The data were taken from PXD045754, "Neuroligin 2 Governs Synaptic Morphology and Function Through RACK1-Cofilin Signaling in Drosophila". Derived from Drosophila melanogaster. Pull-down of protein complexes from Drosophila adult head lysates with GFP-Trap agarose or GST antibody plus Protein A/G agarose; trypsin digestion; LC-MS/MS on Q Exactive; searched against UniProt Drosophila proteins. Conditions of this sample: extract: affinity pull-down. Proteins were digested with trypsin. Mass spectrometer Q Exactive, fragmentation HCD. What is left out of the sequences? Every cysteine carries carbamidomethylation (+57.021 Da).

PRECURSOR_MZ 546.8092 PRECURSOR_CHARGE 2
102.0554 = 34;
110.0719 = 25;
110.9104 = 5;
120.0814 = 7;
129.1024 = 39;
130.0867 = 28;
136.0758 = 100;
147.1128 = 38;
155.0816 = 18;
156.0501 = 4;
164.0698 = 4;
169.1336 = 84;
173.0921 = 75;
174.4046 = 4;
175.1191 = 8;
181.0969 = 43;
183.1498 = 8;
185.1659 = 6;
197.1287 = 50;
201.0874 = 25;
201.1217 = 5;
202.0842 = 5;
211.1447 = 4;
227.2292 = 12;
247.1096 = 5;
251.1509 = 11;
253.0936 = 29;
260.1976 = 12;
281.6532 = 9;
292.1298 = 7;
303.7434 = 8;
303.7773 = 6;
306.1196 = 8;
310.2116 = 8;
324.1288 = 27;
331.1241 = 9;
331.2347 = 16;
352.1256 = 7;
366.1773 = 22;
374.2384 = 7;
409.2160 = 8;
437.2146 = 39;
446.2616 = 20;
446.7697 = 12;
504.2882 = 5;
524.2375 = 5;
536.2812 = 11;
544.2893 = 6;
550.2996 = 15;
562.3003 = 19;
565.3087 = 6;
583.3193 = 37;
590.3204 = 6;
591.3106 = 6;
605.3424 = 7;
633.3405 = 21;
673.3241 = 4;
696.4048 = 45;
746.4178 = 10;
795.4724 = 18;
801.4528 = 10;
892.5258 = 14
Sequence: AEPVIHDALK (confidence 90%)
Precursor error: +5.8 ppm | Protein match: Thioredoxin domain-containing protein 17 (cl, Q9VMQ9) | Residues: 49-58 | Protein's organism: Drosophila melanogaster
What each peak is: 173.0921 [a2], 696.4048 [y6], 129.1024 [y1-H2O], 437.2146 [internal IHDA], 147.1128 [y1], 583.3193 [y5], 102.0554 [imm E], 130.0867 [y1-NH3], 324.1288 [internal HDA], 110.0719 [imm H], 201.0874 [b2], 366.1773 [internal IHD], 633.3405 [internal PVIHDA], 446.2616 [y4], 562.3003 [internal PVIHD], 795.4724 [y7], 331.2347 [y3], 892.5258 [y8], 446.7697 [y8++], 260.1976 [y2], 310.2116 [internal PVI], 565.3087 [y5-H2O]